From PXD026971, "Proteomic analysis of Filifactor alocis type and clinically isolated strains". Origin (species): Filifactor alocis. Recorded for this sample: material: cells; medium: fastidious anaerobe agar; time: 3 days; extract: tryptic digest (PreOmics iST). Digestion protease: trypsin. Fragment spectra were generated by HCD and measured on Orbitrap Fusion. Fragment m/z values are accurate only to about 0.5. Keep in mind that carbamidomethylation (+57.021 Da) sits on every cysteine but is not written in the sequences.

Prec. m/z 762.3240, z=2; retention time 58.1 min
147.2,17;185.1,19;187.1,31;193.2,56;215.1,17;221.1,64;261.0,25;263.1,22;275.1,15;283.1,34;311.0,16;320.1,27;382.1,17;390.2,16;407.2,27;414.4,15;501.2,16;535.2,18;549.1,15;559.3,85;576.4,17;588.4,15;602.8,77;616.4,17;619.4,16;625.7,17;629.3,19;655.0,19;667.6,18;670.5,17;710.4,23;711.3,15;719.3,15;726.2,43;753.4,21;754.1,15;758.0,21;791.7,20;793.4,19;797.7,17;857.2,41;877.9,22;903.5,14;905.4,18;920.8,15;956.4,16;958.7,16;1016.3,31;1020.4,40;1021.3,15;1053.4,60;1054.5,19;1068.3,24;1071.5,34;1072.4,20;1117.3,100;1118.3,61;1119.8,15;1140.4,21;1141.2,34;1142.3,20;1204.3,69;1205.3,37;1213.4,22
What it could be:
1. GYVSPYMSTDM[+15.9949]EK (confidence 80%)
2. GYVSPYM[+15.9949]STDMEK (confidence 20%)
The doubt is over which residue is modified.
Observed mass: 1522.633 Da
Marked peaks for the leading candidate:
mz,ion
147.2,y1
193.2,a2
221.1,b2
320.1,b3
407.2,b4
559.3,y9++
602.8,y10++
726.2,y6
753.4,p-H2O++
857.2,y7
1020.4,y8
1021.3,y8 isotope
1117.3,y9
1118.3,y9 isotope
1204.3,y10
1205.3,y10 isotope